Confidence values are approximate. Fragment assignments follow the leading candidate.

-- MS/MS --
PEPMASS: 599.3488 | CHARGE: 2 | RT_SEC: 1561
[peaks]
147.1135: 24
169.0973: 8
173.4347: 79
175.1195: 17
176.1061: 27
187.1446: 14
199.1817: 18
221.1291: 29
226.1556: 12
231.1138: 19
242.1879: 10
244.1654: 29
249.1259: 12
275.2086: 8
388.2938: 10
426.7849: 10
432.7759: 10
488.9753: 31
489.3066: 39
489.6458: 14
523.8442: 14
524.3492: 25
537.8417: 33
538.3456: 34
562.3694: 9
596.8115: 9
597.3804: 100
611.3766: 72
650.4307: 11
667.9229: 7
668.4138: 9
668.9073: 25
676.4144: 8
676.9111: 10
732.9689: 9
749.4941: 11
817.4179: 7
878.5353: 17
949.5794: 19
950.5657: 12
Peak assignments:
147.11	y1+ +K
275.21	y2+ +K
388.29	y3+ +L
650.43	y5+ +YV
749.49	y6+ +V
878.54	y7+ +E
949.58	y8+ +A
249.13	b2+ +FT
231.11	b2-H2O+
221.13	a2+
Match: FTAEVYVLKK, probability 0.99
PTMs: none
Theoretical neutral mass: 1196.6805 Da
Error: +2.1 ppm
Matched intensity: 19%
Bonds covered: 7 of 9
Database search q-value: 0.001
Protein match: Elongation factor Tu (tuf1, Q18CE4)
Protein's organism: Clostridioides difficile
Residues the ladder does not order: F1-T2, Y6-V7

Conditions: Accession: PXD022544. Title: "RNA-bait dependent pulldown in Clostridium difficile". In terms of species, the sample is from Clostridioides difficile 630. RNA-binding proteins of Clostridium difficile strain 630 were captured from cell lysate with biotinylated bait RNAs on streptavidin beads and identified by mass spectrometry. Sample details: strain: 630; material: cell lysate; extract: RNA-bait pull-down eluate (streptavidin beads). Proteolysis was carried out with trypsin. Acquisition details: instrument Orbitrap Fusion, fragmentation HCD.